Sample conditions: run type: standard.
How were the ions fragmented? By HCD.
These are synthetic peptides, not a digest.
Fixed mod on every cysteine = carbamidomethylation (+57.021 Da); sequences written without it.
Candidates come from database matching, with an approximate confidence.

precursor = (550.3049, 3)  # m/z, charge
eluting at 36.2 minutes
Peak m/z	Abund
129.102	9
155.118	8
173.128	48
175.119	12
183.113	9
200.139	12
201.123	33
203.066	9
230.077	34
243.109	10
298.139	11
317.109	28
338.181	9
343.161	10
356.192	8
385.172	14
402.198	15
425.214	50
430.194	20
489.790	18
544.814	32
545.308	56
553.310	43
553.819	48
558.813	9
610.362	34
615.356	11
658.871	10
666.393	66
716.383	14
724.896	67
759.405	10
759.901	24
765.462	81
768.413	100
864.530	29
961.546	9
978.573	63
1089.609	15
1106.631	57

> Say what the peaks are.
y1 +R = 175.119 | y2 +Y = 338.181 | y3 +S = 425.214 | y4 +K = 553.310 | y5 +L = 666.393 | y6 +V = 765.462 | y7 +V = 864.530 | y8 +N = 978.573 | y8^2 = 489.790 | y9 +Q = 1106.631 | y9^2 = 553.819 | y10^2 +I = 610.362 | y12^2 +DN = 724.896 | y13^2 +S = 768.413 | b2 +LS = 201.123 | b4 +DN = 430.194 | y8-NH3 = 961.546 | y9-NH3 = 1089.609 | y9-H2O^2 = 544.814 | y9-NH3^2 = 545.308 | y11-NH3^2 = 658.871 | y12-NH3^2 = 716.383 | y13-H2O^2 = 759.405 | y13-NH3^2 = 759.901 | b2-H2O = 183.113 | b3-H2O = 298.139 | a2 = 173.128 | a4 = 402.198 | int(SD) = 203.066 | int(DN) = 230.077 | int(QN) = 243.109 | int(SDN) = 317.109 | int(DNI) = 343.161 | int(NIQ) = 356.192

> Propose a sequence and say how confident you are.
LSDNIQNVVLKSYR
Estimated confidence: 0.99